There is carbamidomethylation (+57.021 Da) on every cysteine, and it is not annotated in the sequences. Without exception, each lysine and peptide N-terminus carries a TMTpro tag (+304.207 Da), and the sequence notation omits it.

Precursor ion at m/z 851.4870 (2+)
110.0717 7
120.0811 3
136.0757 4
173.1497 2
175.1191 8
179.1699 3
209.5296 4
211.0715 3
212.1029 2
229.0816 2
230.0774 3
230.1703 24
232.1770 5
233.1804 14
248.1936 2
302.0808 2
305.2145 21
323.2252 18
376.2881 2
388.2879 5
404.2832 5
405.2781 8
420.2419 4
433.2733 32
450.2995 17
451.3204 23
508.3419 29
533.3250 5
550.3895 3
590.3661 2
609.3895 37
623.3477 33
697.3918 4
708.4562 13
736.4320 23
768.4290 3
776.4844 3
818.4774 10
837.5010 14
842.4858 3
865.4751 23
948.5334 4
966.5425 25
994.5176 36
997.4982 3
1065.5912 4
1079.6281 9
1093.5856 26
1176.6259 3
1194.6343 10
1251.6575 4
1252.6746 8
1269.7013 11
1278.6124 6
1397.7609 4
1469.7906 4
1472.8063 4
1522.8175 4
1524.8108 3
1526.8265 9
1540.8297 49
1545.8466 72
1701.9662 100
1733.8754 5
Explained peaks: 451.3204 -> y1, 508.3419 -> y2, 609.3895 -> y3, 708.4562 -> y4, 837.5010 -> y5, 966.5425 -> y6, 1079.6281 -> y7, 1269.7013 -> y8, 433.2733 -> b1, 623.3477 -> b2, 736.4320 -> b3, 865.4751 -> b4, 994.5176 -> b5, 1093.5856 -> b6, 1194.6343 -> b7, 1251.6575 -> b8, 948.5334 -> y6-H2O, 1252.6746 -> y8-NH3, 1176.6259 -> b7-H2O, 405.2781 -> a1, 1065.5912 -> a6, 842.4858 -> precursor-H2O 2+, 1701.9662 -> precursor, 305.2145 -> tag ion
Top hit: QW[+3.9949]IEEVTGK (0.90)
Mods: oxidation to kynurenine on W2 | Molecular formula: C64[13C]14H126N14[15N]4O23 | Error: +0.0 ppm | Matched intensity: 60% | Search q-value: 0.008 | Measured neutral mass: 1700.959 Da | Order not fixed by the main ion series: none

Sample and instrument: Source species: Python bivittatus. Experimental condition: material: heart ventricle tissue; mixed: pooled feeding timepoints (TMT multiplex). Peptides were generated by digestion with trypsin. The instrument used was Q Exactive HF-X. The software merged each recognised isotope cluster into one peak at charge 1.